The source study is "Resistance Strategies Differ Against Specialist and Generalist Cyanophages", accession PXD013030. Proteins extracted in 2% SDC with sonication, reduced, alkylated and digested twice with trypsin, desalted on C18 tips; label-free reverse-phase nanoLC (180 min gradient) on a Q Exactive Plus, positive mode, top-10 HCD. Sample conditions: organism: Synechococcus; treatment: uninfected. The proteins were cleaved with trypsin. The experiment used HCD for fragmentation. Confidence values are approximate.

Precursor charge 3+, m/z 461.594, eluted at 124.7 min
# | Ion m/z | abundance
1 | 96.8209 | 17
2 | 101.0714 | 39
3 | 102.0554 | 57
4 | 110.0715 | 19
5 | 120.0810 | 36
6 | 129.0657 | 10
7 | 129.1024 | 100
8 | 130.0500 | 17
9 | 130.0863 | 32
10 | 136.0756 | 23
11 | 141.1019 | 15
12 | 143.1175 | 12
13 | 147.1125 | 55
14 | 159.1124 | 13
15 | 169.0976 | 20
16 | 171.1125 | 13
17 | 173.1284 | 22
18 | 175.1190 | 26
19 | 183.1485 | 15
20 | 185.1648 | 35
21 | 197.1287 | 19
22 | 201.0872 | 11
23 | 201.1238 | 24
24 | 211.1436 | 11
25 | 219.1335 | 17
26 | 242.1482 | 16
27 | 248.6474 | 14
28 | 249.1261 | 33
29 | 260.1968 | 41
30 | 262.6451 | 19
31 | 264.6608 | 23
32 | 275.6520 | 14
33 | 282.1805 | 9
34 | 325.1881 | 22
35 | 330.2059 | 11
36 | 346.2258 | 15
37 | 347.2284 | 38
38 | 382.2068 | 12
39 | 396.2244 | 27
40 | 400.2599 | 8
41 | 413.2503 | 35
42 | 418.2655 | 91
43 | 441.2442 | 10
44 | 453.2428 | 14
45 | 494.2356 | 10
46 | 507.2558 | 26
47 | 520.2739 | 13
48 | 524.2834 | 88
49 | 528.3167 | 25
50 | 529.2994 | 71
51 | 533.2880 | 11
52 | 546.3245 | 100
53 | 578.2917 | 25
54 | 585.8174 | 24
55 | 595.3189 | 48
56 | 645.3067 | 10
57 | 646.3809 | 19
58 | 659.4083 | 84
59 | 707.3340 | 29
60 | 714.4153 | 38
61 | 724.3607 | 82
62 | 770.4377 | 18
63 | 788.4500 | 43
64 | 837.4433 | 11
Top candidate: APLNQAEIQASIK
Certainty: near certain
Mods: none | Explained intensity: 70% | Neutral mass: 1381.760 Da | Stretches of unproven order: A1-P2
Peak annotations: 129.1024 is y1-H2O+, 546.3245 is y5+, 418.2655 is y4+, 524.2834 is b5+, 659.4083 is y6+, 724.3607 is b7+, 529.2994 is y5-NH3+, 102.0554 is immonium E, 147.1125 is y1+, 595.3189 is b6+, 788.4500 is y7+, 260.1968 is y2+, 101.0714 is immonium Q, 347.2284 is y3+, 130.0863 is y1-NH3+, 707.3340 is b7-NH3+, 396.2244 is b4+, 507.2558 is b5-NH3+, 528.3167 is y5-H2O+, 578.2917 is b6-NH3+, 201.1238 is y4-NH3++, 264.6608 is y5-H2O++, 325.1881 is internal-PLN, 169.0976 is b2+, 770.4377 is y7-H2O+, 242.1482 is internal-IQ, 183.1485 is internal-PL-CO, 141.1019 is a2+, 453.2428 is internal-PLNQ, 211.1436 is internal-PL, 837.4433 is b8+, 201.0872 is internal-AE, 330.2059 is y6++, 282.1805 is b3+